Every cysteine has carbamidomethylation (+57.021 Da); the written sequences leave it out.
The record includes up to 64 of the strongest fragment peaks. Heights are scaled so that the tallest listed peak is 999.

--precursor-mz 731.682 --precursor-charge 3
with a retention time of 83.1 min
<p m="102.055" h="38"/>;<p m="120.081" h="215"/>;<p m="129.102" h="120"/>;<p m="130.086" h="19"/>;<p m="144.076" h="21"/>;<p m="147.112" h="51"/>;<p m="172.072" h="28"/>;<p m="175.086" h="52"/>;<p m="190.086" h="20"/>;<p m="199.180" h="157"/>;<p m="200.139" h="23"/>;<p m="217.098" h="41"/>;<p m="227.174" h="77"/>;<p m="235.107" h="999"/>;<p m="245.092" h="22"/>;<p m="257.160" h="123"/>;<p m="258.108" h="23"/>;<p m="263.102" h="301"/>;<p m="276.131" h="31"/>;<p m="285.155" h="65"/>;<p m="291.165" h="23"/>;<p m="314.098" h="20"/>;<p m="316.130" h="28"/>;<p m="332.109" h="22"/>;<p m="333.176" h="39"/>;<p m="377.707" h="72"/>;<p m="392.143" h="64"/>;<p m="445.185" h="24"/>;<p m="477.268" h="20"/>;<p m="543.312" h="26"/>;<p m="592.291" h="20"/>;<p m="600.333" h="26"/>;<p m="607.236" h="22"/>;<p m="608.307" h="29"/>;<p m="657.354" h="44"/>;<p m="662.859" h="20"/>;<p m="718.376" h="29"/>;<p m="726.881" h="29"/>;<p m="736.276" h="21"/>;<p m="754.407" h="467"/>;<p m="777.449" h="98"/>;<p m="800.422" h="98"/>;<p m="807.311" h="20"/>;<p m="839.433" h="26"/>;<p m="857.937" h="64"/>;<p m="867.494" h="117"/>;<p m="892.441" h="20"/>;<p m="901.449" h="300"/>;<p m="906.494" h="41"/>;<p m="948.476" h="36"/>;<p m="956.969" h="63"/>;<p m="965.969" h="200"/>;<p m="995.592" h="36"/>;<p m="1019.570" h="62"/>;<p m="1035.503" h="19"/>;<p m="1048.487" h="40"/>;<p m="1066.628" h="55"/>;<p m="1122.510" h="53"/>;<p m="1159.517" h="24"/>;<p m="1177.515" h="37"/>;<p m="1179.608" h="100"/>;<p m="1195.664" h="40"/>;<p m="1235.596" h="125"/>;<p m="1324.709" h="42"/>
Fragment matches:
- 147.11: y1
- 333.18: y3
- 543.31: y5
- 600.33: y6
- 657.35: y7
- 754.41: y8
- 377.71: y8 2+
- 867.49: y9
- 995.59: y10
- 1066.63: y11
- 1195.66: y12
- 1324.71: y13
- 662.86: y13 2+
- 726.88: y14 2+
- 800.42: y15 2+
- 857.94: y16 2+
- 901.45: y17 2+
- 965.97: y18 2+
- 263.10: b2
- 392.14: b3
- 129.10: y1-H2O
- 130.09: y1-NH3
- 718.38: y14-NH3 2+
- 892.44: y17-H2O 2+
- 956.97: y18-H2O 2+
- 245.09: b2-H2O
- 235.11: a2
- 200.14: AK internal
- 258.11: QE internal
- 276.13: FQ internal
- 314.10: ESD-H2O internal
- 332.11: ESD internal
- 102.06: immonium E
- 120.08: immonium F
Candidate: DFESDFQEEAKLPGGPLGEK - 0.99
Share of listed intensity explained: 72% | Backbone bonds with an ion: 16 of 19 | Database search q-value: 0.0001 | Measured neutral mass: 2192.024 Da | Residues whose order the peaks leave open: D1-F2, P16-L17, G18-E19

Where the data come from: Material from Marchantia polymorpha was analysed. Peptides were produced with trypsin as the protease. Measured on Q Exactive Plus (HCD).